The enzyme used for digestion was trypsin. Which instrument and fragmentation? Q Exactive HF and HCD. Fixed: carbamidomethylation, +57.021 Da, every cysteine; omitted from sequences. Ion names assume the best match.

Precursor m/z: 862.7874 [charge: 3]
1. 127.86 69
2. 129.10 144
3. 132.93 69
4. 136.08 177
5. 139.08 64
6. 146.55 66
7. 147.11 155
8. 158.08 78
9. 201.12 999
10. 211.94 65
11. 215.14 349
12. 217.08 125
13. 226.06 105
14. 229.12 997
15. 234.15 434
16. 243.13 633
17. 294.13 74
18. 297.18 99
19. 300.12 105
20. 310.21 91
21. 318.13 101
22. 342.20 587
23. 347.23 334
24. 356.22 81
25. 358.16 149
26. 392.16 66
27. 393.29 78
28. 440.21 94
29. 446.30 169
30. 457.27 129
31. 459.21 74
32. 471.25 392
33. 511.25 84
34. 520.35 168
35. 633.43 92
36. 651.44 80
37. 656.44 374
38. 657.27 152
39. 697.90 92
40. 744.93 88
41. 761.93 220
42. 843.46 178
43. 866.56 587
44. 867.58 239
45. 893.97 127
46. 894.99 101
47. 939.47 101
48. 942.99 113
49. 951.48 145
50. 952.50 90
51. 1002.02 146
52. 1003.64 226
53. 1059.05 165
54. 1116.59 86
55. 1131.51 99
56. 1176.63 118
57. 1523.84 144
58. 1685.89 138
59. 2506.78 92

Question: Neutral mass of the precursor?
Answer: The neutral mass is 2585.340 Da, from (m/z − 1.00728) × 3.

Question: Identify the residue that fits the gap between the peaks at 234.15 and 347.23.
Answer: A residue mass of 113.08, that of leucine or isoleucine (L/I), matches the observed gap of 113.08.

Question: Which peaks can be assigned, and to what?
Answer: 147.11 -> y1 +K, 234.15 -> y2 +S, 347.23 -> y3 +I, 446.30 -> y4 +V, 656.44 -> y6 +PI, 866.56 -> y8 +PL, 1003.64 -> y9 +H, 697.90 -> y12++ +NNY, 761.93 -> y14++ +GA, 1685.89 -> y15 +Y, 843.46 -> y15++, 893.97 -> y16++ +T, 951.48 -> y17++ +D, 1002.02 -> y18++ +T, 229.12 -> b2 +DI, 342.20 -> b3 +I, 471.25 -> b4 +E, 129.10 -> y1-H2O, 215.14 -> y4-NH3++, 942.99 -> y17-NH3++, 201.12 -> a2, 217.08 -> TD internal, 243.13 -> IE internal, 300.12 -> TDT-H2O internal, 310.21 -> PIV internal, 318.13 -> TDT internal, 356.22 -> IIE internal, 392.16 -> NNY internal, 457.27 -> IELT internal, 459.21 -> ELTD internal, 520.35 -> PLPIV internal, 633.43 -> PLPIVI internal, 136.08 -> immonium Y

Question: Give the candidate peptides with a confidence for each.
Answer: DIIELTDTYGANNYHPLPIVISK [0.99]

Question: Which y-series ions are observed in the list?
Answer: y1, y2, y3, y4, y6, y8, y9, y12, y14, y15, y16, y17 and y18.

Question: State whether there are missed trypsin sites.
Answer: No.

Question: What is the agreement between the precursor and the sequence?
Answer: The m/z calculates to 862.7865, so the error is +1.0 ppm.